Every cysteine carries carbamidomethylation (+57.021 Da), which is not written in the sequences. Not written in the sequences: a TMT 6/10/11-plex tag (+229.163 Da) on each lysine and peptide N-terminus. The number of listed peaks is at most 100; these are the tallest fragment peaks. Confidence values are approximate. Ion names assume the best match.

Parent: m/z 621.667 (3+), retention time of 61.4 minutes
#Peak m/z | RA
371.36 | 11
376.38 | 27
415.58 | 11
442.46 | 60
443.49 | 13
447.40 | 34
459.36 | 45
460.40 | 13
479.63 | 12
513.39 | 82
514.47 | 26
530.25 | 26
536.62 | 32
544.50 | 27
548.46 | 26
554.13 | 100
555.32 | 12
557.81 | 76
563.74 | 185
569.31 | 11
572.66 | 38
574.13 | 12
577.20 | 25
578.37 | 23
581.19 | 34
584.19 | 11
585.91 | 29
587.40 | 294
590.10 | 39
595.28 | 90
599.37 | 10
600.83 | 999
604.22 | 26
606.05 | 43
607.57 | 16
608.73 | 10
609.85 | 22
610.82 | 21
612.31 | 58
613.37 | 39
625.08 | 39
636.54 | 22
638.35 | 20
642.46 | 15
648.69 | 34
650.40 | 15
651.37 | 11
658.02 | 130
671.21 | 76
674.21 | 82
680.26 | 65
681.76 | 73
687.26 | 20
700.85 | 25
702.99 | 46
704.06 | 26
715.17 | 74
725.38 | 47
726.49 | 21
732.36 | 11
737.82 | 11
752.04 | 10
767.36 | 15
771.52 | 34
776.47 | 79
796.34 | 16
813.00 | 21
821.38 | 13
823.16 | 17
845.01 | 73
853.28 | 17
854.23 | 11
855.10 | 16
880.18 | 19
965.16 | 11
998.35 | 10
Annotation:
776.47: y6
702.99: y11²⁺
459.36: b2 +ND
600.83: b8²⁺
715.17: b10²⁺ +VE
771.52: b11²⁺ +L
460.40: b2 isotope
Leading candidate: NDLTREEIVELM(+15.99)R (probable)
Modified residues: oxidation on M12; Molecular formula: C75[13C]4H136N21[15N]O27S; Taxon: Homo sapiens; Stretches of unproven order: N1-D2, L3-E7, V9-E10, M12-R13

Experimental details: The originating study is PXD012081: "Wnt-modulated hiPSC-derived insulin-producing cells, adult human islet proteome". Species sampled: Homo sapiens. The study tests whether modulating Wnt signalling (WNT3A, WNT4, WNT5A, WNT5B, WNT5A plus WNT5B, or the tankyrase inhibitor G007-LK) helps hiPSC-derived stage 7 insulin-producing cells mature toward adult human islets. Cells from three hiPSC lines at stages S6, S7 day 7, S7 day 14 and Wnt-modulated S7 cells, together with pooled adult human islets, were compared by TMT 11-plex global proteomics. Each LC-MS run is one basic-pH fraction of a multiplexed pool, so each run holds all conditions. Sample conditions: run type: fraction series; material: hiPSC-derived pancreatic endocrine cells and adult pancreatic islets (mixed in TMT pool); extract: basic pH reversed-phase peptide fraction. Proteins were cut into peptides with trypsin. Recorded with CID fragmentation (instrument: Orbitrap Fusion). Low-resolution MS/MS; allow 0.5 m/z on fragment masses.